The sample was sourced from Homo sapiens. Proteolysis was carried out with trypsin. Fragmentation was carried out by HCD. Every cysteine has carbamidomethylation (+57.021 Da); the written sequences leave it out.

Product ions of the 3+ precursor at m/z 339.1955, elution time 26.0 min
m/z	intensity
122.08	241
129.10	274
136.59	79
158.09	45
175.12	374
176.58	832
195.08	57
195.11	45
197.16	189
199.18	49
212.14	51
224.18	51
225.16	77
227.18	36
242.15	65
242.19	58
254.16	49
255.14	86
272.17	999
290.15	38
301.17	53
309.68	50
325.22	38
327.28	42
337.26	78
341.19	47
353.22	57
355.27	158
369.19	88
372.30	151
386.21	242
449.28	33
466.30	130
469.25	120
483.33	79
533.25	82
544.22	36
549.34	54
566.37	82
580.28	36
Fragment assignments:
175.12	y1
272.17	y2
136.59	y2 2+
386.21	y3
533.25	y4
242.19	b2
355.27	b3
483.33	b4
158.09	y1-NH3
254.16	y2-H2O
255.14	y2-NH3
369.19	y3-NH3
469.25	y4-CH4SO
224.18	b2-H2O
225.16	b2-NH3
337.26	b3-H2O
466.30	b4-NH3
566.37	b5-CH4SO
327.28	a3
199.18	int IL-CO
227.18	int IL
242.15	int LQ
Sequence: KILQM[Oxidation]NPR
Estimated probability: 99%
Theoretical neutral mass: 1014.5644 Da; Precursor mass error: +0.2 ppm; Explained intensity: 57%; Backbone bonds with an ion: 6 of 7